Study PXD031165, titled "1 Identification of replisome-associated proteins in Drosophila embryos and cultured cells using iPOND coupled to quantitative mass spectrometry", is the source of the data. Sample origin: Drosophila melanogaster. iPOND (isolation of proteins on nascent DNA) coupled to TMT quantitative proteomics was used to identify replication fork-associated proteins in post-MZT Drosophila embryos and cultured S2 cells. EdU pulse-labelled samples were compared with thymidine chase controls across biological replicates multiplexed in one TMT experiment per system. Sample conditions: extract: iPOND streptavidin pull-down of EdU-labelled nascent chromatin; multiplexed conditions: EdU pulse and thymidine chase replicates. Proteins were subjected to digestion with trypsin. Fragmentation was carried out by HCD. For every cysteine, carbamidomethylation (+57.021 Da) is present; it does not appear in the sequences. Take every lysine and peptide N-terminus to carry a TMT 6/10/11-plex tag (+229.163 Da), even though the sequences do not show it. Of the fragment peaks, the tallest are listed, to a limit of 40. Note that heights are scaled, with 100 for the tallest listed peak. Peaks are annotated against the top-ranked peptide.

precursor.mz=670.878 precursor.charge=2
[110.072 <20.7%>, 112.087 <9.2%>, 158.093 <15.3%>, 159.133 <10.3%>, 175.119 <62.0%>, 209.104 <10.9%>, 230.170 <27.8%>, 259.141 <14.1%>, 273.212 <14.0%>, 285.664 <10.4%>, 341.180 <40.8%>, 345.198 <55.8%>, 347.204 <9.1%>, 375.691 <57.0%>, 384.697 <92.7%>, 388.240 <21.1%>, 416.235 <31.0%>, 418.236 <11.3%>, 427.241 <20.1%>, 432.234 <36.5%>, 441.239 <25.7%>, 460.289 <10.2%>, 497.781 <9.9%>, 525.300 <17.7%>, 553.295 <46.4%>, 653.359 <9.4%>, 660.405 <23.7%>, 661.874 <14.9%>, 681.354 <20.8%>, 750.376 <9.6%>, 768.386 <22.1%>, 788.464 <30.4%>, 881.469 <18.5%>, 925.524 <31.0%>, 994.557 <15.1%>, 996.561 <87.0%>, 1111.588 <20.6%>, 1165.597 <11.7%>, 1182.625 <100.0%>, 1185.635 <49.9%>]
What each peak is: y1 +R at 175.119, y3 +AT at 347.204, y4 +L at 460.289, y6 +SL at 660.405, y7 +Q at 788.464, y8 +H at 925.524, y9 +A at 996.561, b1 +D at 345.198, b2 +A at 416.235, b3 +H at 553.295, b4 +Q at 681.354, b5 +S at 768.386, b5^2 at 384.697, b6 +L at 881.469, b6^2 at 441.239, b7 +L at 994.557, b7^2 at 497.781, y1-17 at 158.093, y2-17 at 259.141, b5-18 at 750.376, b5-18^2 at 375.691, b6-18^2 at 432.234, a2 at 388.240, a3 at 525.300, a4 at 653.359, p-18^2 at 661.874, internal AH at 209.104, imm(H) at 110.072, imm(R-17) at 112.087, whole tag at 230.170
Likeliest peptide: DAHQSLLATR
Posterior probability: 0.99
Formula: C54[13C]4H98N17[15N]O18
Intensity explained: 75%
Bonds covered: 8 of 9